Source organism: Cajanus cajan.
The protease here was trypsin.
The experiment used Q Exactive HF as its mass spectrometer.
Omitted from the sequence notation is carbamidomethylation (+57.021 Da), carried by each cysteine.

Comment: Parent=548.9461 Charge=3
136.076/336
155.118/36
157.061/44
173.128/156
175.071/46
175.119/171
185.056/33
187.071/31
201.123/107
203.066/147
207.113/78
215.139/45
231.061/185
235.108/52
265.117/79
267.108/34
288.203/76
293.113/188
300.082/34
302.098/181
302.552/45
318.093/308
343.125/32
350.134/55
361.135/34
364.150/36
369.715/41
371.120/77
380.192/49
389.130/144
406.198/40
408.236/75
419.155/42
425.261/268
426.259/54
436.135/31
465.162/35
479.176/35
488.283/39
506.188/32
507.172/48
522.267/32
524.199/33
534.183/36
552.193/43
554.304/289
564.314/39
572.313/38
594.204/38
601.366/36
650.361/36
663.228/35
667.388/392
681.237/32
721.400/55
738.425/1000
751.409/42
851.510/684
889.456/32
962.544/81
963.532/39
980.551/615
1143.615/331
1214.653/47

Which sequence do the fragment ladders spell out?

For the precursor at m/z 548.9461 in charge state 3+, the neutral mass is 1643.816 Da.

Beginning at water plus a proton (19.018), read the y ions from the C-terminus:
y1 175.119: +156.101 = R
y2 288.203: +113.084 = L/I
y3 425.261: +137.058 = H
y4 554.304: +129.043 = E
y5 667.388: +113.084 = L/I
y6 738.425: +71.037 = A
y7 851.510: +113.085 = L/I
y8 980.551: +129.041 = E
y9 1143.615: +163.064 = Y
y10 1214.653: +71.038 = A
End of the y ladder to MH+: 430.17 = an unread stretch

What the steps support is [430.17]AYELALEHLR; they leave the rest open. Leu and Ile weigh the same, so both are written L.

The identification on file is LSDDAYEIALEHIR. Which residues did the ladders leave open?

- LSDD: calculated 430.170, observed 430.17
Whole peptide: calculated 1643.816 Da, measured 1643.816.

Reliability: near certain
Matched peaks: y6 at 738.425; y7 at 851.510; y8 at 980.551; y5 at 667.388; immonium Y at 136.076; y9 at 1143.615; int. SDD at 318.093; y4 at 554.304; y3 at 425.261; int. YE at 293.113; int. DD at 231.061; int. DDA at 302.098; y1 at 175.119; a2 at 173.128; int. SD at 203.066; int. SDDA at 389.130; b2 at 201.123; y8-H2O at 962.544; int. YE-CO at 265.117; int. AY-CO at 207.113; y2 at 288.203; y3-NH3 at 408.236; int. DAY at 350.134; y6-NH3 at 721.400; y7++ at 426.259; int. AY at 235.108; int. LEH at 380.192; y10 at 1214.653; int. SD-CO at 175.071; y6++ at 369.715; int. YEI at 406.198; y8-NH3 at 963.532; y9++ at 572.313; int. AYE at 364.150; y5-NH3 at 650.361; int. DAYE at 479.176; int. DDAY at 465.162; int. EH at 267.108; int. SDD-H2O at 300.082; int. SD-H2O at 185.056; int. DA at 187.071